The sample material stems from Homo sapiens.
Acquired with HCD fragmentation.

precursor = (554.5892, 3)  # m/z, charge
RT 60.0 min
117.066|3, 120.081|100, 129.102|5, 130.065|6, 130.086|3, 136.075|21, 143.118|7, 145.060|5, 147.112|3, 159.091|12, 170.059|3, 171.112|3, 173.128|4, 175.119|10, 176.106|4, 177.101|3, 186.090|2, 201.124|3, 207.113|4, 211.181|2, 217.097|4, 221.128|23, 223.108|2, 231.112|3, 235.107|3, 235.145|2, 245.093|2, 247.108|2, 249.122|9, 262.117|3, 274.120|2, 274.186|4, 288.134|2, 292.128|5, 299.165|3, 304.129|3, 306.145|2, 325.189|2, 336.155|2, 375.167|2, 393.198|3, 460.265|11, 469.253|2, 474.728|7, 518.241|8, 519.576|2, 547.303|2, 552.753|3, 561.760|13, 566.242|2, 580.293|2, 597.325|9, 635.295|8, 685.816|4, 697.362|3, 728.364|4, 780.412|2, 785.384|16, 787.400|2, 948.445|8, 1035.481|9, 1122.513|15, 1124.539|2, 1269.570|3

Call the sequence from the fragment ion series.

The precursor's neutral mass is 1660.746 Da, given m/z 554.5892 and charge 3+.

y series, reading in from the C-terminus, initial value water plus a proton (19.018):
y1 175.119: +156.101 = R
y2 274.186: +99.067 = V
y3 460.265: +186.079 = W
y4 597.325: +137.060 = H
y5 728.364: +131.039 = M
y6 785.384: +57.020 = G
y7 948.445: +163.061 = Y
y8 1035.481: +87.036 = S
y9 1122.513: +87.032 = S
y10 1269.570: +147.057 = F
Last y ion to MH+: 392.18 = an open gap

b series read N-terminus first; origin at a proton (1.007):
b2 145.060: +144.053 = a gap that could be G + S
b3 292.128: +147.068 = F

From b 292.128, y 1269.570 and the neutral mass: 101.06 = T

What the steps support is {144.053}FTFSSYGMHWVR; they leave the rest open.

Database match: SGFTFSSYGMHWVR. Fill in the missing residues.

Gap 144.053 -> SG (144.053)
Whole peptide: calculated 1660.746 Da, measured 1660.746.

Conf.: secure, 99%
Peak identities: y1 at 175.119, y2 at 274.186, y3 at 460.265, y4 at 597.325, y4++ at 299.165, y5 at 728.364, y6 at 785.384, y6++ at 393.198, y7 at 948.445, y7++ at 474.728, y8 at 1035.481, y8++ at 518.241, y9 at 1122.513, y9++ at 561.760, y10 at 1269.570, y10++ at 635.295, y11++ at 685.816, b2 at 145.060, b3 at 292.128, y4-NH3 at 580.293, y9-H2O++ at 552.753, b3-H2O at 274.120, b4-H2O at 375.167, a2 at 117.066, internal FS-CO at 207.113, internal FS-H2O at 217.097, internal FT-CO at 221.128, internal FT-H2O at 231.112, internal FS at 235.107, internal FT at 249.122, internal GFT-H2O at 288.134, internal GFT at 306.145, internal TFS at 336.155, immonium F at 120.081, immonium Y at 136.075, immonium W at 159.091